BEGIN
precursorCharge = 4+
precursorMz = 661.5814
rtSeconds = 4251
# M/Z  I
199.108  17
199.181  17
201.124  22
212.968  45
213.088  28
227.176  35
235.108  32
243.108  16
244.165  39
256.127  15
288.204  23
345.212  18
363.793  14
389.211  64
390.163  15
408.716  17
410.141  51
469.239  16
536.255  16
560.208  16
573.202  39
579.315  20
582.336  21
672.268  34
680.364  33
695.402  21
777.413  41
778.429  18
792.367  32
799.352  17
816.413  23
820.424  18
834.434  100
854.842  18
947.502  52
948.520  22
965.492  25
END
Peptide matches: {"DFM(ox)YVSQDPKDQLLLGPTYATPK": 0.99}
Mods: oxidation on M3
Molecular formula: C120H183N27O38S
Calculated mass: 2642.2938 Da
Bonds covered: 10 of 22
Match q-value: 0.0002
Protein: Trifunctional enzyme subunit beta, mitochondrial (HADHB, O46629)
Protein positions: 340-362
Taxon: Bos taurus
Precursor neutral mass: 2642.296 Da
Residues the ladder does not order: D1-M3, S6-L13, Y19-A20, P22-K23
Peaks accounted for: 834.434 [y8], 389.211 [y7^2+], 410.141 [b3], 777.413 [y7], 244.165 [y2], 573.202 [b4], 227.176 [int LL], 672.268 [b5], 680.364 [y6], 235.108 [a2], 792.367 [b13^2+], 213.088 [int DP], 816.413 [y8-H2O], 579.315 [y5], 345.212 [y3], 408.716 [y8-H2O^2+], 199.108 [int PT], 199.181 [int LL-CO], 469.239 [int QDPK], 256.127 [int GPT]

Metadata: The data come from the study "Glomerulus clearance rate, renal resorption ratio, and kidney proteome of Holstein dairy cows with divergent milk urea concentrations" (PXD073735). Source species: Bos taurus. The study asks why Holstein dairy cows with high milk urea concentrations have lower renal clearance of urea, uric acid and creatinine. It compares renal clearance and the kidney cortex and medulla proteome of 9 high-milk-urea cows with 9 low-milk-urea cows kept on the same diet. The sample: strain: German Holstein; material: kidney cortex and medulla; medium: total mixed ration, 15% crude protein. Digestion of the proteins employed trypsin. The instrument was Q Exactive HF.